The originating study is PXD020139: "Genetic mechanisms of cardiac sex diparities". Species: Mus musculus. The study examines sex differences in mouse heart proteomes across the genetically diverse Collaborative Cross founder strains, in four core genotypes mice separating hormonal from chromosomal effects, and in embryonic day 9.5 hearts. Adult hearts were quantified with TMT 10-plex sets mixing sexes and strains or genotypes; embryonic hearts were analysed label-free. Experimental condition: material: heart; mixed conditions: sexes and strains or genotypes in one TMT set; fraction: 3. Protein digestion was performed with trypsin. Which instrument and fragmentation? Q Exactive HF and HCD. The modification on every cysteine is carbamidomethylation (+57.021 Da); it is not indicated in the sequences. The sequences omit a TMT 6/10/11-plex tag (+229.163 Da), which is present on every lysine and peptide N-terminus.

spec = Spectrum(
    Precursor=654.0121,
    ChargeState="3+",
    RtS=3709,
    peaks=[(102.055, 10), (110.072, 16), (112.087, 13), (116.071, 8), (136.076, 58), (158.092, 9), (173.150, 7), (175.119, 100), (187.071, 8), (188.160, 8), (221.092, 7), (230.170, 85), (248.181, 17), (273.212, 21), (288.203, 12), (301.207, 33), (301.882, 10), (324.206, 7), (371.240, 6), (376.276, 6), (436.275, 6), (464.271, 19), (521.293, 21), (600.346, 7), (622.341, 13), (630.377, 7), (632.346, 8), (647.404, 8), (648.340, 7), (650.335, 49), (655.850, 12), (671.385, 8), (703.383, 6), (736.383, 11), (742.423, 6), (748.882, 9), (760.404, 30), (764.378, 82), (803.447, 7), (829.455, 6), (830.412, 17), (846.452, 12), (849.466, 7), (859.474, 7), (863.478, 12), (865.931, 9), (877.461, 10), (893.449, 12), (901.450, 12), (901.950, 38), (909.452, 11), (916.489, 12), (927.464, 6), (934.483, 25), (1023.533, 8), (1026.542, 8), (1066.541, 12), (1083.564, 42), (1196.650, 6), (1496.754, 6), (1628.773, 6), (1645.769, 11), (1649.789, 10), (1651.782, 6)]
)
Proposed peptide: AYGENIGYSEKDR (99%)
Mods: only the fixed ones | Molecular formula: C80[13C]8H136N20[15N]2O28 | Monoisotopic mass: 1959.0104 Da | Precursor mass error: +2.1 ppm | Intensity explained: 72% | Bond coverage: 10 of 12 | Protein match: Sodium/potassium-transporting ATPase subunit beta-1 (Atp1b1, P14094) | Protein positions: 279-291 | Taxon: Mus musculus | Measured neutral mass: 1959.014 Da | Residues whose order the peaks leave open: S9-E10, K11-D12
Marked peaks: 102.06 imm(E), 112.09 imm(R-NH3), 136.08 imm(Y), 158.09 y1-NH3, 175.12 y1, 187.07 internal GE, 221.09 internal YG, 230.17 tag ion, 273.21 a1, 301.21 b1, 324.21 y3²⁺, 436.28 a2, 464.27 b2, 521.29 b3, 622.34 a4, 630.38 y3-NH3, 647.40 y3, 648.34 precursor-NH3³⁺, 650.34 b4, 655.85 y9²⁺, 736.38 a5, 748.88 y11²⁺, 764.38 b5, 830.41 y12²⁺, 846.45 y5-NH3, 849.47 a6, 863.48 y5, 877.46 b6, 893.45 b12²⁺, 934.48 b7, 1026.54 y6, 1066.54 y7-NH3, 1083.56 y7, 1196.65 y8, 1496.75 y11